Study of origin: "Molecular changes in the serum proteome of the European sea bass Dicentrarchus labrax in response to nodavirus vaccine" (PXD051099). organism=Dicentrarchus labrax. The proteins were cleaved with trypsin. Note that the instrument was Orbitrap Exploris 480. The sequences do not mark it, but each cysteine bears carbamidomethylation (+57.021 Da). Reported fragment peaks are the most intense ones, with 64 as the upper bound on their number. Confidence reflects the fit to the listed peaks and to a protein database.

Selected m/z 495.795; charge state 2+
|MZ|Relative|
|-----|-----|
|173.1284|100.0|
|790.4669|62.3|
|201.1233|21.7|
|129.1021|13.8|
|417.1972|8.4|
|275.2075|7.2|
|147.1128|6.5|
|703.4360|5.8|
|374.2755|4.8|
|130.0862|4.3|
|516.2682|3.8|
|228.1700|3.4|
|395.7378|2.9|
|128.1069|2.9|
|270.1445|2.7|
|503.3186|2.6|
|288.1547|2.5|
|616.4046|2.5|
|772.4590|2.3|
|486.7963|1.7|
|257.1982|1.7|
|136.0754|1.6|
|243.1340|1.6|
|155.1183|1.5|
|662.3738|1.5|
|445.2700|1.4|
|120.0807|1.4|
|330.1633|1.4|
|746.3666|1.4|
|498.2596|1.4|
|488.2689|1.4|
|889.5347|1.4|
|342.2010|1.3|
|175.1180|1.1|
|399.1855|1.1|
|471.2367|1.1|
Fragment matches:
y1	147.11
y2	275.21
y3	374.28
y4	503.32
y5	616.40
y6	703.44
y7	790.47
y7++	395.74
y8	889.53
y8++	445.27
b2	201.12
b3	288.15
b5	488.27
y1-H2O	129.10
y1-NH3	130.09
y2-H2O	257.20
y7-H2O	772.46
b3-H2O	270.14
a2	173.13
int(VK)	228.17
int(LE)	243.13
int(SLE)	330.16
int(LEV)	342.20
int(SSLE)	417.20
Ranked matches:
#1 TVSSLEVKK (confidence 0.99)
Formula: C43H79N11O15
Calculated mass: 989.5757 Da
Matched intensity: 93%
Cleavages seen: 8 of 8
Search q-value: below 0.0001
Precursor neutral mass: 989.575 Da
Order not shown by the fragments: none